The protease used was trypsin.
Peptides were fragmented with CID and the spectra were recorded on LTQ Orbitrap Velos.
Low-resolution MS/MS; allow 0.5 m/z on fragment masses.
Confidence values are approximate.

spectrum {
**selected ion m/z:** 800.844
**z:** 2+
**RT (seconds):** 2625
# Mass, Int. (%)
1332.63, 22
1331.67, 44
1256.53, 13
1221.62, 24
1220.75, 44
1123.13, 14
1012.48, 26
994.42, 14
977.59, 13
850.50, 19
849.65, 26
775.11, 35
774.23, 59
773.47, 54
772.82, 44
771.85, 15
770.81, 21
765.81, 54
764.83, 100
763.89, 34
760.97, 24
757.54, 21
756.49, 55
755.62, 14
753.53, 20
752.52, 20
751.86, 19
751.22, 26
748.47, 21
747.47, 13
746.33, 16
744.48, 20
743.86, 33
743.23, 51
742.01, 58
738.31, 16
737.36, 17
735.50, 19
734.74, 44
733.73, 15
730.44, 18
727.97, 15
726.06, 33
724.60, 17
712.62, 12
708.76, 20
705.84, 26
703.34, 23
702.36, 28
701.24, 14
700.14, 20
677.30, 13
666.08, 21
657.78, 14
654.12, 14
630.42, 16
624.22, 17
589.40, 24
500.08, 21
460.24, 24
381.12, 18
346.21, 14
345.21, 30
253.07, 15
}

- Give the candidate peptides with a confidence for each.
  DHQY[Phospho]QFLEDAVR 99%

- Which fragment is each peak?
  m/z 253.07: b2
m/z 345.21: y3
m/z 381.12: b3
m/z 460.24: y4
m/z 589.40: y5
m/z 624.22: b4
m/z 702.36: y6
m/z 752.52: b5
m/z 849.65: y7
m/z 977.59: y8
m/z 994.42: b7-H2O
m/z 1012.48: b7
m/z 1220.75: y9
m/z 1221.62: y9 13C
m/z 1256.53: b9

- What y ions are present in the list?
  y3, y4, y5, y6, y7, y8 and y9.

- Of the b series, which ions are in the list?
  b2, b3, b4, b5, b7 and b9.